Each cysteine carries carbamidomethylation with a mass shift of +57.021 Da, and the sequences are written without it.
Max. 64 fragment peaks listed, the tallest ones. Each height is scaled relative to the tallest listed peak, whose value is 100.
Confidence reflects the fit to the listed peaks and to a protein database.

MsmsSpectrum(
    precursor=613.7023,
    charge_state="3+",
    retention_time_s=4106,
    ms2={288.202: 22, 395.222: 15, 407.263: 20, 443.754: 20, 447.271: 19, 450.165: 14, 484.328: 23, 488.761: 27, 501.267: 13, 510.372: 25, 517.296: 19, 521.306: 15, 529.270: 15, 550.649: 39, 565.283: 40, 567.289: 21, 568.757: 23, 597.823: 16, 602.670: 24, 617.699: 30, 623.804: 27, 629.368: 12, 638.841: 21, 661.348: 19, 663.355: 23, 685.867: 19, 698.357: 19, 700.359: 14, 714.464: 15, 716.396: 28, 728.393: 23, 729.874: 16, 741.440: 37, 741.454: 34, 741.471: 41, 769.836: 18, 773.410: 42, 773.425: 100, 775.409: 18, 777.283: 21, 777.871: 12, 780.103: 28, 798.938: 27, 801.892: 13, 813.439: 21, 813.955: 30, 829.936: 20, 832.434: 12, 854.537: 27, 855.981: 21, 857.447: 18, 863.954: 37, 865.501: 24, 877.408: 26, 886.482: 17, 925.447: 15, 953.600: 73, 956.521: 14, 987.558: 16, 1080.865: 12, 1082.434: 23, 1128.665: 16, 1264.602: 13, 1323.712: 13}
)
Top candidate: KISLADLIVLGGNVAVEK, probability 0.90
PTMs: none
Calculated monoisotopic mass: 1838.0877 Da
Precursor mass error: -1.4 ppm
Share of listed intensity explained: 16%
Backbone bonds with an ion: 5 of 17
Precursor neutral mass: 1838.085 Da
Residues whose order the peaks leave open: K1-L7, G12-K18
Ion assignments: y9++ = 443.754; y7+ = 716.396; b7+ = 741.454; y8+ = 773.410; b8+ = 854.537; y9+ = 886.482; b9+ = 953.600

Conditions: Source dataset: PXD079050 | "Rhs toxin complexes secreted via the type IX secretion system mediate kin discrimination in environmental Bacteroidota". This sample is of Chryseobacterium nematophagum origin. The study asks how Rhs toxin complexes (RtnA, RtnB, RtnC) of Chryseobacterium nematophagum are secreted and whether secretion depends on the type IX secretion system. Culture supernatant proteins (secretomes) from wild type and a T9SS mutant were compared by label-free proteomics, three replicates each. Experimental condition: material: culture supernatant (secreted proteins); time: overnight culture; extract: TCA precipitation. Peptides were produced with trypsin as the protease. Measurements were performed with timsTOF HT as the instrument.